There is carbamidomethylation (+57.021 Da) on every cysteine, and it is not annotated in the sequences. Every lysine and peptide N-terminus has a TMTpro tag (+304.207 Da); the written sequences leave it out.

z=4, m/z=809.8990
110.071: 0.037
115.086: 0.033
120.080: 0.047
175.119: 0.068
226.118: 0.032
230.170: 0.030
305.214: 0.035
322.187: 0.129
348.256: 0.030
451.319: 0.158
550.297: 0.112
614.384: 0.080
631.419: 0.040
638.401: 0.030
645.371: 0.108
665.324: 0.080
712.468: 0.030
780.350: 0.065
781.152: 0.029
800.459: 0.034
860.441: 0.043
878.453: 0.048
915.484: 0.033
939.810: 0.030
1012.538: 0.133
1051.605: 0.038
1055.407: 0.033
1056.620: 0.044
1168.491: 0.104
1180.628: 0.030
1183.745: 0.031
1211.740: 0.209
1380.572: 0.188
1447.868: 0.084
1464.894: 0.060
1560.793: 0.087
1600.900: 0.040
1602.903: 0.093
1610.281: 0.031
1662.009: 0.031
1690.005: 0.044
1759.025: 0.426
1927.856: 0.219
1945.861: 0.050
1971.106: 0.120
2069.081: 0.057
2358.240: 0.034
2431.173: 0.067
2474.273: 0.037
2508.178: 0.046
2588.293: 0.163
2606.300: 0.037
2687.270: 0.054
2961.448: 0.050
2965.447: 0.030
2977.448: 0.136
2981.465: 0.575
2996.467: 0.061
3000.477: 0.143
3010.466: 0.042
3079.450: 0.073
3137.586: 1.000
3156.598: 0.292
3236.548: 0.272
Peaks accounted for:
y1 +R 175.119
y2 +F 322.187
y3++ +E 226.118
y4 +V 550.297
y5 +D 665.324
y6 +D 780.350
y8 +CD 1055.407
y9 +L 1168.491
y11 +PD 1380.572
b3 +VAR 631.419
b8 1211.740
b10 +PR 1464.894
b12 +PQ 1690.005
b15 +S(+79.97)PD 2069.081
b20 2687.270
y16-H3PO4 1927.856
y21-H3PO4 2508.178
b10-NH3 1447.868
b13-H3PO4 1759.025
b15-H3PO4 1971.106
b19-H3PO4 2474.273
a8 1183.745
a12 1662.009
precursor 3236.548
imm F 120.080
tag ion 305.214
Sequences that fit: {"VARPQILEPRPQS(+79.97)PDLCDDDVEFR": "confident, 99%"}
Mods: phosphorylation on S13
Formula: C130[13C]7H220N37[15N]2O47PS
Monoisotopic mass: 3235.5658 Da
Precursor error: +0.3 ppm
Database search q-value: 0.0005
Protein: Septin-4 (Septin4, A0A096MJN4)
Location: 37-60

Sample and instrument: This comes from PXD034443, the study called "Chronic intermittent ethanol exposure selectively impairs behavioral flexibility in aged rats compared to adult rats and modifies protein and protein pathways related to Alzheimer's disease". This one is from Rattus norvegicus. Experimental condition: material: hippocampus; time: aged (70 weeks old at start); extract: phosphopeptide enrichment; tmt mix: ethanol gavage and water gavage rats; fraction: 11. Proteins were digested with trypsin. These spectra were measured on Q Exactive HF.